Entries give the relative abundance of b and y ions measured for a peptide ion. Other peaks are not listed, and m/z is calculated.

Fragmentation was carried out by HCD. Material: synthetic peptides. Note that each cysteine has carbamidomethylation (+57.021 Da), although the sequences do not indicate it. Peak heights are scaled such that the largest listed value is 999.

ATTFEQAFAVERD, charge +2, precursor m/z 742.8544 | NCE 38
134.04 (23) y1
173.09 (221) b2
274.14 (93) b3
290.15 (732) y2
419.19 (441) y3
421.21 (46) b4
518.26 (453) y4
550.25 (35) b5
589.29 (767) y5
678.31 (23) b6
736.36 (941) y6
807.40 (999) y7
935.46 (837) y8
1064.50 (743) y9
1195.56 (23) b11
1211.57 (372) y10
1312.62 (163) y11
1413.66 (12) y12

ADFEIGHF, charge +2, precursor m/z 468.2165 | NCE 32
166.09 (190) y1
187.07 (490) b2
303.15 (959) y2
334.14 (130) b3
360.17 (919) y3
375.18 (70) y6²⁺
463.18 (50) b4
473.25 (999) y4
602.29 (509) y5
749.36 (500) y6
864.39 (150) y7

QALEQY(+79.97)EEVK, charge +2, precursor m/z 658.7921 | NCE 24
147.11 (609) y1
200.10 (569) b2
246.18 (350) y2
313.19 (300) b3
438.18 (90) y6²⁺
502.70 (599) y7²⁺
504.27 (170) y4
559.24 (999) y8²⁺
594.76 (130) y9²⁺
747.30 (899) y5
875.35 (959) y6
1004.40 (370) y7
1071.40 (140) b8
1117.48 (919) y8

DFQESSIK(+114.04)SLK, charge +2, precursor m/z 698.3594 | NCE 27
147.11 (150) y1
260.20 (70) y2
263.10 (360) b2
347.23 (390) y3
391.16 (370) b3
438.76 (20) y7²⁺
520.20 (250) b4
567.31 (350) y9²⁺
589.37 (380) y4
607.24 (70) b5
640.85 (130) y10²⁺
694.27 (20) b6
702.45 (190) y5
789.48 (400) y6
807.35 (20) b7
876.51 (999) y7
1005.56 (989) y8
1049.49 (50) b8
1133.62 (270) y9
1136.52 (10) b9
1249.61 (20) b10

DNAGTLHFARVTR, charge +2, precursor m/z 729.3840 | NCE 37
175.12 (999) y1
230.08 (689) b2
276.17 (120) y2
301.11 (210) b3
358.14 (80) b4
375.24 (130) y3
443.75 (140) y7²⁺
459.18 (100) b5
500.30 (100) y8²⁺
550.82 (30) y9²⁺
579.33 (90) y10²⁺
602.37 (40) y5
614.85 (100) y11²⁺
671.87 (739) y12²⁺
709.33 (110) b7
749.44 (90) y6
856.39 (60) b8
886.50 (90) y7
999.58 (30) y8

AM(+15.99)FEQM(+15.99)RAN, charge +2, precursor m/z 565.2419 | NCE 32
133.06 (70) y1
204.10 (42) y2
219.08 (563) b2
360.20 (127) y3
366.15 (113) b3
456.21 (56) y7²⁺
495.19 (56) b4
507.23 (197) y4
635.29 (394) y5
764.34 (422) y6
911.40 (999) y7

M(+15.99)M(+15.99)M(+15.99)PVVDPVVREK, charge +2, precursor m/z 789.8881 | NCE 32
147.11 (20) y1
276.16 (20) y2
295.08 (390) b2
432.26 (70) y3
442.11 (200) b3
531.32 (40) y4
569.33 (60) y10²⁺
638.23 (70) b5
642.85 (70) y11²⁺
716.37 (20) y12²⁺
727.45 (999) y6
737.30 (30) b6
842.47 (190) y7
852.33 (60) b7
941.54 (150) y8
1040.61 (30) y9
1137.66 (619) y10
1284.70 (70) y11

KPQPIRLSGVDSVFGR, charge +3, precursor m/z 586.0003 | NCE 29
175.12 (30) y1
226.15 (80) b2
354.21 (50) b3
360.73 (20) b6²⁺
379.21 (30) y3
478.28 (10) y4
538.83 (20) b10²⁺
565.31 (150) y5
596.35 (100) b11²⁺
639.86 (20) b12²⁺
653.37 (10) y12²⁺
680.34 (60) y6
689.40 (30) b13²⁺
701.89 (789) y13²⁺
762.93 (20) b14²⁺
765.92 (290) y14²⁺
779.40 (10) y7
814.45 (999) y15²⁺
836.43 (20) y8
923.46 (10) y9
1036.54 (10) y10

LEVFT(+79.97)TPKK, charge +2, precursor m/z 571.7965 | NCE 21
147.11 (90) y1
243.13 (999) b2
342.20 (220) b3
372.26 (140) y3
450.73 (280) y7²⁺
473.31 (140) y4
489.27 (50) b4
515.25 (150) y8²⁺
654.32 (90) y5
771.33 (30) b6
801.39 (370) y6
900.46 (919) y7
996.48 (70) b8
1029.50 (70) y8

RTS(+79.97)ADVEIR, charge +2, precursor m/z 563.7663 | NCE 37
175.12 (490) y1
258.16 (70) b2
288.20 (999) y2
417.25 (40) y3
516.31 (440) y4
611.22 (60) b5
631.34 (50) y5
702.38 (130) y6
710.29 (60) b6
839.33 (80) b7